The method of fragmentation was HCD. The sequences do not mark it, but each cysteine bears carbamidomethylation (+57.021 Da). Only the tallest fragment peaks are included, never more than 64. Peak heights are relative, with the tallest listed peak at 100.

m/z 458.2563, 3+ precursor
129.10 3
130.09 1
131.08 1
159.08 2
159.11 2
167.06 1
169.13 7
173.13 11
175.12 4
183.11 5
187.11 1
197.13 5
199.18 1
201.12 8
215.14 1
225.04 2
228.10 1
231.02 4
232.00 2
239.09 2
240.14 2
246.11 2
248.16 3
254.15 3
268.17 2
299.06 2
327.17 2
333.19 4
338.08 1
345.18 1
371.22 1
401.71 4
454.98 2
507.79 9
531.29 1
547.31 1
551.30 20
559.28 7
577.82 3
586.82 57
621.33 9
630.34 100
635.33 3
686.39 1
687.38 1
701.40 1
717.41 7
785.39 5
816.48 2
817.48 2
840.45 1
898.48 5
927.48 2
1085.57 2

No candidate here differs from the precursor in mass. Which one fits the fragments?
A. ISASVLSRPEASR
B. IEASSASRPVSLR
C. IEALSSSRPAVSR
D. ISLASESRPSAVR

Answer A: ISASVLSRPEASR.

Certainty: confident, 99%
Ion assignments:
175.12: y1
333.19: y3
559.28: y5
401.71: y7 2+
507.79: y9 2+
551.30: y10 2+
586.82: y11 2+
630.34: y12 2+
201.12: b2
785.39: y7-NH3
898.48: y8-NH3
577.82: y11-H2O 2+
621.33: y12-H2O 2+
183.11: b2-H2O
254.15: b3-H2O
173.13: a2
131.08: internal SA-CO
159.08: internal SA
159.11: internal SV-CO
187.11: internal SV
228.10: internal SAS-H2O
246.11: internal SAS
345.18: internal SASV